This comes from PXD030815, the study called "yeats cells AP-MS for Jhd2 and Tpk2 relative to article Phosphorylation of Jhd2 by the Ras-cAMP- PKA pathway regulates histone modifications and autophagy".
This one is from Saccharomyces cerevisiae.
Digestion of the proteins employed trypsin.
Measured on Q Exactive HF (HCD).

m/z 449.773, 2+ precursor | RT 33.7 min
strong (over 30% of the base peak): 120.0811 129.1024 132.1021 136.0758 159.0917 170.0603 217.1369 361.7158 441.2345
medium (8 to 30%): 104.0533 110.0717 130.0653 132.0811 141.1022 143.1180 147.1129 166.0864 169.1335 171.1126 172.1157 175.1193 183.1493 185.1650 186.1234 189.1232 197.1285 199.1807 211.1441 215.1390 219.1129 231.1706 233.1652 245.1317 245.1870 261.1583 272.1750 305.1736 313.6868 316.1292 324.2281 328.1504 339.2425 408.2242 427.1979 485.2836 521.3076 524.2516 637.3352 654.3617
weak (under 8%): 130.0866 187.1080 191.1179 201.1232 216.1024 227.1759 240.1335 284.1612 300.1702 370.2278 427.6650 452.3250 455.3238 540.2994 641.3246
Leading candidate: WEKPIII
Conf.: 60%
Alternatives: none of these, 40%
Peaks accounted for: 132.1021 y1, 245.1870 y2, 455.3238 y4, 316.1292 b2, 654.3617 b5, 227.1759 y2-H2O, 427.1979 b3-NH3, 524.2516 b4-NH3, 637.3352 b5-NH3, 159.0917 W immonium